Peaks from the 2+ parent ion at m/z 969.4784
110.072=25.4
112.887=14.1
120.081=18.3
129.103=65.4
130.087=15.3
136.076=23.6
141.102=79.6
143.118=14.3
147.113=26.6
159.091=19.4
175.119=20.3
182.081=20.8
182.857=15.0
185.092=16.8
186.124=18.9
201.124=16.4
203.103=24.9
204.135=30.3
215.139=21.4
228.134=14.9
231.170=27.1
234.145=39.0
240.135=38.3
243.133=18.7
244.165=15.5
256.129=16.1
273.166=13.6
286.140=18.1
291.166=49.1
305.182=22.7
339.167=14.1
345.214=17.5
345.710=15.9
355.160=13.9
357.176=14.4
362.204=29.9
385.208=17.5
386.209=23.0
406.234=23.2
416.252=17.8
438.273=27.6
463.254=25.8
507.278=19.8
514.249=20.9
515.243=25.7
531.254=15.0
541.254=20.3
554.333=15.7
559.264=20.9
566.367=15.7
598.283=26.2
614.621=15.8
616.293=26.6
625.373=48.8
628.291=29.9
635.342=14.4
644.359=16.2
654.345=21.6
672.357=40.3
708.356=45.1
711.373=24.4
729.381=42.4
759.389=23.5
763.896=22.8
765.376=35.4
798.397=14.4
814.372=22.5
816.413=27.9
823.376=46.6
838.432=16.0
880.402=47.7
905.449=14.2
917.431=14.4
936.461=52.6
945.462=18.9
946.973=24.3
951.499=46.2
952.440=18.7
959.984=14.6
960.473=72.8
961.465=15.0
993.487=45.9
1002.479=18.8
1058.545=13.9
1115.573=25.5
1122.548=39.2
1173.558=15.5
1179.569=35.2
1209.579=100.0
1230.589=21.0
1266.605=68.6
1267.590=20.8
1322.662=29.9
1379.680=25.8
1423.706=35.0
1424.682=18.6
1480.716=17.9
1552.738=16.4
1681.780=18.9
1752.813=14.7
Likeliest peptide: [Carbamidomethyl]-KAEETISWLDSNTTASK (prob. 0.65); else K[Carbamidomethyl]AEETISWLDSNTTASK (prob. 0.20)
The site of the modification is ambiguous.
Protein match: Heat shock protein SSA1 (SSA1, P10591) | Residues: 568-584 | Taxon: Saccharomyces cerevisiae | Observed mass: 1936.942 Da
Ion assignments for the leading candidate:
mz,ion
129.103,y1-H2O
130.087,y1-NH3
147.113,y1
159.091,Imm-W
186.124,b1
234.145,y2
240.135,b2-NH3
305.182,y3
386.209,b3
406.234,y4
507.278,y5
515.243,b4
598.283,b5-H2O
616.293,b5
708.356,y7
711.373,b6-H2O
729.381,b6
798.397,b7-H2O
816.413,b7
823.376,y8
936.461,y9
960.473,precursor-H2O 2+
1002.479,b8
1115.573,b9
1122.548,y10
1209.579,y11
1230.589,b10
1322.662,y12
1423.706,y13
1552.738,y14
1681.780,y15
1752.813,y16

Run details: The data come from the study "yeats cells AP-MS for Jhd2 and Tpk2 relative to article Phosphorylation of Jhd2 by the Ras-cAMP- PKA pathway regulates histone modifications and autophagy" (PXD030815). The sample originates from Saccharomyces cerevisiae. The sample: material: affinity-purified protein complexes from cell lysate; medium: YPD rich medium; time: grown to OD600 1.0; extract: anti-FLAG or IgG bead affinity purification, on-bead trypsin digest. Protease for the digest: trypsin. The measurements used Q Exactive HF as the mass spectrometer and HCD for fragmentation.